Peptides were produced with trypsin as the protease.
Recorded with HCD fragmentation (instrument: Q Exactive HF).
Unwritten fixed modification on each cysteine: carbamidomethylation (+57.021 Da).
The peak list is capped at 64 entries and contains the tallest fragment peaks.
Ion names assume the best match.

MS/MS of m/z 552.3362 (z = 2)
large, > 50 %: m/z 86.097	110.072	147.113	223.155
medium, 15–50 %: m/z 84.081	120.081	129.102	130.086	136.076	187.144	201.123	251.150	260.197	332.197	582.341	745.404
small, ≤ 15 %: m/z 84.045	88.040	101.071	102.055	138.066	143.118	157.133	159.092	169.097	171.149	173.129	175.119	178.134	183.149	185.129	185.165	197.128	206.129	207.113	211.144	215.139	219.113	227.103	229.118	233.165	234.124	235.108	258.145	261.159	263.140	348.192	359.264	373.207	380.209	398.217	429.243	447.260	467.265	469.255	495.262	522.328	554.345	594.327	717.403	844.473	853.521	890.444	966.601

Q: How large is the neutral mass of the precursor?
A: 1102.658 Da, found by subtracting 1.00728 from the m/z and multiplying the difference by 2.

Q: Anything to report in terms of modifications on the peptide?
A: No, none.

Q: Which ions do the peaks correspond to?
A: 147.113 [y1 +K] | 260.197 [y2 +I] | 359.264 [y3 +V] | 522.328 [y4 +Y] | 853.521 [y7 +FAL] | 966.601 [y8 +L] | 251.150 [b2 +HL] | 398.217 [b3 +F] | 469.255 [b4 +A] | 582.341 [b5 +L] | 745.404 [b6 +Y] | 373.207 [b6++] | 844.473 [b7 +V] | 129.102 [y1-H2O] | 130.086 [y1-NH3] | 380.209 [b3-H2O] | 223.155 [a2] | 554.345 [a5] | 717.403 [a6] | 157.133 [int. AL-CO] | 185.129 [int. AL] | 219.113 [int. FA] | 233.165 [int. LF-CO] | 261.159 [int. LF] | 263.140 [int. YV] | 332.197 [int. LFA] | 348.192 [int. ALY] | 447.260 [int. ALYV] | 495.262 [int. FALY] | 84.081 [imm. K-NH3] | 86.097 [imm. L/I] | 110.072 [imm. H] | 120.081 [imm. F] | 136.076 [imm. Y]

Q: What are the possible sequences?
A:
  HLFALYVIK: very strong, 99%